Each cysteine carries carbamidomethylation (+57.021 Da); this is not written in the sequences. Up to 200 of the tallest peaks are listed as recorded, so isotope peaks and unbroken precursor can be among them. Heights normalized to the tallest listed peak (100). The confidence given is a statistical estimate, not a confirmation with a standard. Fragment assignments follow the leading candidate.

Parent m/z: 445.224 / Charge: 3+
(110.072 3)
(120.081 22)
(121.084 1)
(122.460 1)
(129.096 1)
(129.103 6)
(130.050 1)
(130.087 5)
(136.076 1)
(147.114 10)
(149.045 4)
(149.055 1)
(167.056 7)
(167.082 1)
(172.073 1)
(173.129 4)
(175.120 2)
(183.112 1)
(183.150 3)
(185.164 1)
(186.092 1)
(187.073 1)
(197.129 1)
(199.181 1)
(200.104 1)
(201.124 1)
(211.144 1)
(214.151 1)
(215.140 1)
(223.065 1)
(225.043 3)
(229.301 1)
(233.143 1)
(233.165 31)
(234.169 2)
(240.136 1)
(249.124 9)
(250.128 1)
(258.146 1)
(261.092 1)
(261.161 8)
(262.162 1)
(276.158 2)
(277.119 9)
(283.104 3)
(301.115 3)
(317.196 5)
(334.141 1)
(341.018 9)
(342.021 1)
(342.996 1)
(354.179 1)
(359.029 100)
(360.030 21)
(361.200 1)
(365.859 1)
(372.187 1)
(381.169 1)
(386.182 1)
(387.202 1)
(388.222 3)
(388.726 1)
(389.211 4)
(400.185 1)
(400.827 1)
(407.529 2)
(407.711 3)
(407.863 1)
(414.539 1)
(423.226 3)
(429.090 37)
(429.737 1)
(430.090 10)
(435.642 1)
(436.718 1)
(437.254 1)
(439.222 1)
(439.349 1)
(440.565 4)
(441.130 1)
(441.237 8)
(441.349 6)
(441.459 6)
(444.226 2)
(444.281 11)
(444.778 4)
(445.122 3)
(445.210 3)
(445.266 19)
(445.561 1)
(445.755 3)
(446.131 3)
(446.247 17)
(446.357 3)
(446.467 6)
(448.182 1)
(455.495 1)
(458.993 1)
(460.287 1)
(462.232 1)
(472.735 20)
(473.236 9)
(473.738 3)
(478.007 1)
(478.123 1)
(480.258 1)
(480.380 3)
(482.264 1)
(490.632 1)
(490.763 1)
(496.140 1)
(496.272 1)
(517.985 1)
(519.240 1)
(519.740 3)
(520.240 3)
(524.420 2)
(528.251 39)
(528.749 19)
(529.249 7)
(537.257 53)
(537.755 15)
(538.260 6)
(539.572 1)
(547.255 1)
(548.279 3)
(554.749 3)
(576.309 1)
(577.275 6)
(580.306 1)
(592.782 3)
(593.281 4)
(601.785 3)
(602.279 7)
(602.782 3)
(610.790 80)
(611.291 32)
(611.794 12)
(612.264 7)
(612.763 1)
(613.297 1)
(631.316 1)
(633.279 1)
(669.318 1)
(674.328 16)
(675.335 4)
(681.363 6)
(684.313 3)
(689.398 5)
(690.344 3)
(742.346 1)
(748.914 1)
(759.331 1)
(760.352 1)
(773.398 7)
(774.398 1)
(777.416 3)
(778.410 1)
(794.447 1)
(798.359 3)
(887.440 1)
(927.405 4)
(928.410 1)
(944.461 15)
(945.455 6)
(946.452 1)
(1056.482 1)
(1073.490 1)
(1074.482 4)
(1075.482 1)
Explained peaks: y1 at 147.114, y2 at 276.158, y3 at 423.226, y5 at 674.328, y6 at 773.398, y6²⁺ at 387.202, y7 at 887.440, y8 at 944.461, y8²⁺ at 472.735, y9²⁺ at 537.257, y10²⁺ at 610.790, y10³⁺ at 407.529, b2 at 261.161, y1-H2O at 129.103, y1-NH3 at 130.087, y2-H2O at 258.146, y9-NH3 at 1056.482, y9-H2O²⁺ at 528.251, y10-H2O²⁺ at 601.785, y10-NH3²⁺ at 602.279, a2 at 233.165, prec-H2O³⁺ at 439.222, internal GN at 172.073, internal Q(deam)G at 187.073, internal FQ(deam)-CO at 249.124, internal FQ(deam) at 277.119, internal Q(deam)GN at 301.115, internal FQ(deam)G at 334.141, internal Q(deam)GNV at 400.185, internal FQ(deam)GN at 448.182, H immonium at 110.072, F immonium at 120.081, F immonium 13C at 121.084, a2 13C at 234.169, internal FQ(deam)-CO 13C at 250.128, b2 13C at 262.162, y10³⁺ 13C at 407.863, y8²⁺ 13C at 473.236, y8²⁺ 13C2 at 473.738, y9-H2O²⁺ 13C at 528.749, y9-H2O²⁺ 13C2 at 529.249, y9²⁺ 13C at 537.755, y9²⁺ 13C2 at 538.260, y10-NH3²⁺ 13C at 602.782, y10²⁺ 13C at 611.291, y10²⁺ 13C2 at 611.794, y5 13C at 675.335, y6 13C at 774.398
Peptide call: IFQ(deam)GNVHNFEK (almost certain)
Mods: deamidation on Q3 | Elemental formula: C61H88N16O18 | Calculated monoisotopic mass: 1332.6463 Da | From protein: U5 small nuclear ribonucleoprotein 40 kDa protein (SNRNP40, Q96DI7) | Organism: Homo sapiens | Measured neutral mass: 1332.650 Da

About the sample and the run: The sample material stems from Homo sapiens. Digested with trypsin. Frag. method: HCD.